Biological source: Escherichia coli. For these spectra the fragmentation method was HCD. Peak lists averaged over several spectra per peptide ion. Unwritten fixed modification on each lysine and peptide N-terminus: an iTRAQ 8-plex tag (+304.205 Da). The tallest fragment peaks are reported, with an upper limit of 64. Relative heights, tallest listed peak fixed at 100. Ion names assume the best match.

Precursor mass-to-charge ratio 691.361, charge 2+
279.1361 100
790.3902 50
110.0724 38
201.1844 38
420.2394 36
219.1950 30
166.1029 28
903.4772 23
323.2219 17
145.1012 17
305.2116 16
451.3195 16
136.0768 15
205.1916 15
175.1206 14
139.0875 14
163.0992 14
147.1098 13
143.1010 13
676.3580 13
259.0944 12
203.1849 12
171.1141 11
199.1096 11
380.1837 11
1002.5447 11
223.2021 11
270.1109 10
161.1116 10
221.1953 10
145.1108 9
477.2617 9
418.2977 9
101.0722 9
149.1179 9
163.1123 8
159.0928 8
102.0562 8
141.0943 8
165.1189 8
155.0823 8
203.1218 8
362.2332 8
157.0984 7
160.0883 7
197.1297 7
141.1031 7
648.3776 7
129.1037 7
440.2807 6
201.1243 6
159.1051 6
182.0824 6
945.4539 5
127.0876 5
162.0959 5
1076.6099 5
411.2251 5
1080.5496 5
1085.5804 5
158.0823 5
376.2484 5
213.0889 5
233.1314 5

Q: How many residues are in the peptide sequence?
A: A total of 10 residues.

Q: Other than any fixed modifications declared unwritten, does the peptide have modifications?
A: No modifications to list.

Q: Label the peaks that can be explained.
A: 182.0824 [y1 +Y]; 279.1361 [y2 +P]; 380.1837 [y3 +T]; 420.2394 [b1 +D]; 477.2617 [b2 +G]; 790.3902 [b5 +PTD]; 903.4772 [b6 +L]; 1002.5447 [b7 +V]; 1085.5804 [b8-18]; 136.0768 [imm. Y]; 305.2116 [whole tag]

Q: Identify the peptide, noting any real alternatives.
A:
1. DGPTDLVTPY 0.99

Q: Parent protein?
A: FMN-dependent NADH:quinone oxidoreductase (azoR, P41407), residues 147 to 156.